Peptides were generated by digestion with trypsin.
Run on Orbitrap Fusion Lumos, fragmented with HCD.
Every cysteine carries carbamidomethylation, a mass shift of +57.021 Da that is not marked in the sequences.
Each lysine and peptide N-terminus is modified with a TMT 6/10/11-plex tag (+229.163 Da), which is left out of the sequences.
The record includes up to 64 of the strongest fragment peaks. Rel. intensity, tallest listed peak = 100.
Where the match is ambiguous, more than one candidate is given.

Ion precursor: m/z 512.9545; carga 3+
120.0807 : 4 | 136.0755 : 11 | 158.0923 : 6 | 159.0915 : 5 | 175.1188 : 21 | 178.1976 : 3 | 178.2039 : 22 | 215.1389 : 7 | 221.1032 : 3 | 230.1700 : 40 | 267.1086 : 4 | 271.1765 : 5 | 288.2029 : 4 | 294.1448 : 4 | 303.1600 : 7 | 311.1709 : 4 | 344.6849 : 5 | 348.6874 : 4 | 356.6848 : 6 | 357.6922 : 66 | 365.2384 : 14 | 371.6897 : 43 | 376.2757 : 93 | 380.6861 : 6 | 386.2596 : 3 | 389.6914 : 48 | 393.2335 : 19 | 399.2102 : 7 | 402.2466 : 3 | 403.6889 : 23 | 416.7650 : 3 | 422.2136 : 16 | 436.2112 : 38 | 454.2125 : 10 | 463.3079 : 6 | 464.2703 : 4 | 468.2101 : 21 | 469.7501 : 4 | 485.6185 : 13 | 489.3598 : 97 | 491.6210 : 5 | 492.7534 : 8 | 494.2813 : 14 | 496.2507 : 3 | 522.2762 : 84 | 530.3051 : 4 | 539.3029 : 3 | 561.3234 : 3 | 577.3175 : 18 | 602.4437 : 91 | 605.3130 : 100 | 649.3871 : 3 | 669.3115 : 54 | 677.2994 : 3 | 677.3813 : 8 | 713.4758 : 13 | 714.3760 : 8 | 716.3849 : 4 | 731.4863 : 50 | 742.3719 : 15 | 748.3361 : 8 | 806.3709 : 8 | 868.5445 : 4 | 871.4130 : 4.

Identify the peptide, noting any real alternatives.
YEM(ox)HELLK (prob. 0.99)

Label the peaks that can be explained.
605.3130 = b3-CH4SO, 489.3598 = y2, 376.2757 = y1, 602.4437 = y3, 522.2762 = b2, 669.3115 = b3, 731.4863 = y4, 230.1700 = cleaved tag, 403.6889 = b4++, 468.2101 = b5++, 393.2335 = b1, 742.3719 = b4-CH4SO, 494.2813 = a2, 365.2384 = a1, 713.4758 = y4-H2O, 136.0755 = imm. Y, 806.3709 = b4, 491.6210 = precursor-CH4SO+++, 868.5445 = y5, 871.4130 = b5-CH4SO, 267.1086 = int. HE